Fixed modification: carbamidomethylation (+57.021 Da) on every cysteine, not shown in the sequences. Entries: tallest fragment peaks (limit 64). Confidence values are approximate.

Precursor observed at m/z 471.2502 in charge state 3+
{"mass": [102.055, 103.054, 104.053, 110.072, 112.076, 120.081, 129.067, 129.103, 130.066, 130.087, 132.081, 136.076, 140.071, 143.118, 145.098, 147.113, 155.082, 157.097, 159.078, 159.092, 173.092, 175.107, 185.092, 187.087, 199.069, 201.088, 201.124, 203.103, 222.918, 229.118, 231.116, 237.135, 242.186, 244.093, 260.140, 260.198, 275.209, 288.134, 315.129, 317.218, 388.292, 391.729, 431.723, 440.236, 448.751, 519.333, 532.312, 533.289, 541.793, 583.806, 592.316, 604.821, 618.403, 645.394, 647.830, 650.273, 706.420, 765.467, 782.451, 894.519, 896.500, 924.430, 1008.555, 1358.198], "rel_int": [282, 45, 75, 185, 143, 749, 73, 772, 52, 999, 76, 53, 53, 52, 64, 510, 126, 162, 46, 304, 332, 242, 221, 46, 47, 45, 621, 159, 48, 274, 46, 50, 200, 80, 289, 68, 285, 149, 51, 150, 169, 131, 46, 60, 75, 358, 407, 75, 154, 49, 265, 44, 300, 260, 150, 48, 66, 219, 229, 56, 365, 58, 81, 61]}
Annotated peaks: y1+ (147.113); y2+ (260.198); y3+ (317.218); y5+ (532.312); y6+ (645.394); y7+ (782.451); y7++ (391.729); y8+ (896.500); y8++ (448.751); y9++ (541.793); y10++ (592.316); b2+ (229.118); y1-H2O+ (129.103); y1-NH3+ (130.087); y2-H2O+ (242.186); y8-NH3++ (440.236); y10-NH3++ (583.806); y11-H2O++ (647.830); a2+ (201.124); internal TW-CO (260.140); internal TW (288.134); imm(E) (102.055); imm(H) (110.072); imm(W) (159.092)
Potential peptides:
- VETWNHLSQGLK	secure
Mods: none; Share of listed intensity explained: 58%; Bond coverage: 9 of 11; Neutral mass: 1410.729 Da

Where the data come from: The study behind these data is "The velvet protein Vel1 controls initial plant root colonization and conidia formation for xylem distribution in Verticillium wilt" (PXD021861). The sample under study is from Verticillium dahliae JR2. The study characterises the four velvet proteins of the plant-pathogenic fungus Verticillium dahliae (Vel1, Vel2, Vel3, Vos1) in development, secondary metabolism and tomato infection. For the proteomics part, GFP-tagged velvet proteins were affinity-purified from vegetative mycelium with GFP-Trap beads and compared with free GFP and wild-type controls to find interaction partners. Conditions of this sample: strain: JR2; material: vegetative mycelium; medium: potato dextrose medium; time: 72 h growth; extract: GFP-Trap affinity pull-down eluate. Digestion enzyme: trypsin. Precursors were fragmented using HCD; instrument: Q Exactive HF.